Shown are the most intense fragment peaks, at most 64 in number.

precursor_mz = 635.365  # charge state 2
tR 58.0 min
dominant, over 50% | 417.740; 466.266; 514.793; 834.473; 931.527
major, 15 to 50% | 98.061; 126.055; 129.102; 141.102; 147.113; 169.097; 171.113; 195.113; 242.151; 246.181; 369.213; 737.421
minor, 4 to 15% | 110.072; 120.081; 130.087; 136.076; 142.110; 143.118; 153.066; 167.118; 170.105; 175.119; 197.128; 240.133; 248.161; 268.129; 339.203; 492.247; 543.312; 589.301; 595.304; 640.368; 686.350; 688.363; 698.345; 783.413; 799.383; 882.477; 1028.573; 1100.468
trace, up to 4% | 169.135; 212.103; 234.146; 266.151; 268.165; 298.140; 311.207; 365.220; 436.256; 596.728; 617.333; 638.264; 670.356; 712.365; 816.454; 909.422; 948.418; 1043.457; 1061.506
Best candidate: VAAPPPPPPAEVK
Probability correct: 0.99
PTMs: none; Monoisotopic mass: 1268.7129 Da; Matched intensity: 76%; Backbone bonds with an ion: 9 of 12; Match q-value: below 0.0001; Measured neutral mass: 1268.715 Da; Order taken from the database: V1-A2, P9-E11
Fragment matches:
129.102,y1-18
130.087,y1-17
141.102,internal-AP-28
143.118,a2
147.113,y1
167.118,internal-PP-28
169.097,internal-AP
171.113,b2
195.113,internal-PP
240.133,internal-AAP
242.151,b3
246.181,y2
266.151,internal-APP
298.140,internal-PAE
311.207,a4
339.203,b4
369.213,y7^2
417.740,y8^2
436.256,b5
466.266,y9^2
492.247,internal-PPPAE
514.793,y10^2
543.312,y5
589.301,internal-PPPPAE
640.368,y6
737.421,y7
834.473,y8
931.527,y9
1028.573,y10

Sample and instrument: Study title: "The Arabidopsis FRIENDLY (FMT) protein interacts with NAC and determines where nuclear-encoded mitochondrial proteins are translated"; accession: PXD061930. The sample is from Arabidopsis thaliana. The sample: material: seedlings; time: 8 days growth, 6 h biotin labelling; medium: liquid medium; extract: streptavidin-purified biotinylated proteins, on-bead trypsin digest. Enzyme used for proteolysis: trypsin. These spectra were measured on Q Exactive Plus.